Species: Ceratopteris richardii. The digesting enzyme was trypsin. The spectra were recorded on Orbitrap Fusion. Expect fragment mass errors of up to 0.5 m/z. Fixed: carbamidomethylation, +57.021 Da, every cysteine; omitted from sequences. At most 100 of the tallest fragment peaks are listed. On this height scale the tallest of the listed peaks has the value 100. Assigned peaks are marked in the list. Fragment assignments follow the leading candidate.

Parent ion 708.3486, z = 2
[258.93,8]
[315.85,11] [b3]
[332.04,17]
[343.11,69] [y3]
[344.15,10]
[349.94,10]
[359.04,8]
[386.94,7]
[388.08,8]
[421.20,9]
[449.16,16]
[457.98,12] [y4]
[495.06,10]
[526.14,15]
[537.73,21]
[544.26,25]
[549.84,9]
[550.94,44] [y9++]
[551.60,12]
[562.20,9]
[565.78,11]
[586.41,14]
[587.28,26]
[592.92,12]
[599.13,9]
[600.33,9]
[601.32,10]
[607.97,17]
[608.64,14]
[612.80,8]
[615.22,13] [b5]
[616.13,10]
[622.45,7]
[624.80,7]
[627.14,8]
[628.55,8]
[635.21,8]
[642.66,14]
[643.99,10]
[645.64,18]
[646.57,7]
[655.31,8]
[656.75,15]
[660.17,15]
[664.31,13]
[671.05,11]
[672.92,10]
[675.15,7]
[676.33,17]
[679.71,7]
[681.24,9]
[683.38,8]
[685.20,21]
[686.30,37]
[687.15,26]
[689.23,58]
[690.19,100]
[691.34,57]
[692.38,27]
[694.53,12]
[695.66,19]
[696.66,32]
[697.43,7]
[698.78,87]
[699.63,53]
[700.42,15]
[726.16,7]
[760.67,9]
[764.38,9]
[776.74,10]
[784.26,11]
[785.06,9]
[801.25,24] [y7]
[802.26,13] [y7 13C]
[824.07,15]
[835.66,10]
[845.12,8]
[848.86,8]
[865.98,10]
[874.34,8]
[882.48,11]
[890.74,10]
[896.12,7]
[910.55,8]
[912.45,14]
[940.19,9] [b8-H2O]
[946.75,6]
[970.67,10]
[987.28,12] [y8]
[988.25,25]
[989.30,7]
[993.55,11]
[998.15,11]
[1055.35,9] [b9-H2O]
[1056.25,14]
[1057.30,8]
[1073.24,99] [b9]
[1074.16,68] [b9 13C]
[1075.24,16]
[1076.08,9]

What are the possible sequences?
AEDLWNTKDPAR
Est. probability: 99%